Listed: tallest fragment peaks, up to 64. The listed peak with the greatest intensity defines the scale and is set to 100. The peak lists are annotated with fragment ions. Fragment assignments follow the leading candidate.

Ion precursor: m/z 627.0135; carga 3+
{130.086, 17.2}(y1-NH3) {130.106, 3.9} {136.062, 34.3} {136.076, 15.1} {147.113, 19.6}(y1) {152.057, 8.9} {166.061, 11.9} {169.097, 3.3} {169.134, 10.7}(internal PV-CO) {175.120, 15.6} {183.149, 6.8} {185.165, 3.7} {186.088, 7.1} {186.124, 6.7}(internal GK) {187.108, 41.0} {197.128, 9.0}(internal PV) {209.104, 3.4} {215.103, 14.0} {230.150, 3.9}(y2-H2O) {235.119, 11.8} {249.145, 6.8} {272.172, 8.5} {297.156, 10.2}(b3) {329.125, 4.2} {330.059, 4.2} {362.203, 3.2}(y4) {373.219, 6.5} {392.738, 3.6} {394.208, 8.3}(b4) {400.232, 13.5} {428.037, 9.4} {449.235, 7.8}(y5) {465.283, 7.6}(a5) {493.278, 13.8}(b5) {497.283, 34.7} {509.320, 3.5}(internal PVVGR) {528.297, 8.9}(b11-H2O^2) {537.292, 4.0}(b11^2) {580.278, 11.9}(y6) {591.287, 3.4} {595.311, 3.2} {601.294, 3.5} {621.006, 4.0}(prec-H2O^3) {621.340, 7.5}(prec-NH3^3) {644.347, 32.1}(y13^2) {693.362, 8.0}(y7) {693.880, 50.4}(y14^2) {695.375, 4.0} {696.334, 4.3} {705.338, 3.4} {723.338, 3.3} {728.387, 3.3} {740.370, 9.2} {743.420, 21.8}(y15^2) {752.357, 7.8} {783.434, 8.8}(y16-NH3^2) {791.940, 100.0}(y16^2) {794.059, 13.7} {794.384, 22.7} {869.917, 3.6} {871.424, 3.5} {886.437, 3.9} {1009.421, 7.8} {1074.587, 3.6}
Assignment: [Gln->pyro-Glu]-QGKPVVGRPGNIIMSGGTK (99%)
Elemental formula: C81H139N25O24S
Calculated mass: 1878.0146 Da
Precursor error: +2.2 ppm
Cleavages seen: 10 of 18
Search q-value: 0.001
Protein: TldD/PmbA family protein (CCNA_02915, A0A0H3CB00)
Species: Caulobacter vibrioides
Order not shown by the fragments: Q1-K3, G7-N11, G16-T18

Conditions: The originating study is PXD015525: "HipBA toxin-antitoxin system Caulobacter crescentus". Sampled organism(s): Caulobacter vibrioides NA1000. Sample details: strain: NA1000; material: cells; genotype: wild type; time: exponential phase; medium: PYE; extract: SCX fraction, IMAC phosphopeptide enrichment. The protease here was trypsin. Spectra were recorded on Q Exactive using HCD fragmentation.